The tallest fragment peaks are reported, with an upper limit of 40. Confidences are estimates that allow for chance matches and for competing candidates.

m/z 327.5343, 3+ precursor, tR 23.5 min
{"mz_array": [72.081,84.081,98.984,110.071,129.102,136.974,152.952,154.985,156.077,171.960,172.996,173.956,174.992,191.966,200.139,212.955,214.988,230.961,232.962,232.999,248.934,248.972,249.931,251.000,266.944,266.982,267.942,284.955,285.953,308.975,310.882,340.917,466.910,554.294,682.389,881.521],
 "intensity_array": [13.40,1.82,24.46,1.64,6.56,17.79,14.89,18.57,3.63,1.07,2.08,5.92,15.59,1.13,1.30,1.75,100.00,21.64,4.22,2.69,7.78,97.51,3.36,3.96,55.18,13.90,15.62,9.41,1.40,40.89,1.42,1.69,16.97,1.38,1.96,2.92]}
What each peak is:
156.077 → y1
554.294 → y5
682.389 → y6
881.521 → y8
72.081 → imm(V)
84.081 → imm(K-NH3)
110.071 → imm(H)
Best hit: VAKKGLVEH
Posterior probability: 90%
Lower-ranked matches: none
PTMs: none | Chemical formula: C44H77N13O12 | Monoisotopic mass: 979.5815 Da | Mass error: -0.4 ppm | Share of listed intensity explained: 5% | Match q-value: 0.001 | Source protein: Nuclear receptor corepressor 1 (NCOR1, O75376) | Location: 635-643 | Protein's organism: Homo sapiens | Order not shown by the fragments: A2-K3, G5-E8

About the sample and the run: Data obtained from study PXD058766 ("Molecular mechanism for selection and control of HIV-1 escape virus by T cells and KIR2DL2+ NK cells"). Organisms in this study: Homo sapiens and Human immunodeficiency virus 1. Conditions of this sample: strain: CD4.221-C*12:02; material: B lymphoblastoid cells; treatment: HIV-1 NL4-3 PolV472A infection; genotype: virus Pol V472A mutant; time: 3 days post infection; extract: HLA class I peptides (W6/32 immunoprecipitation); fraction: odd fraction pool. The peptides were measured without protease digestion. Source instrument: Q Exactive HF.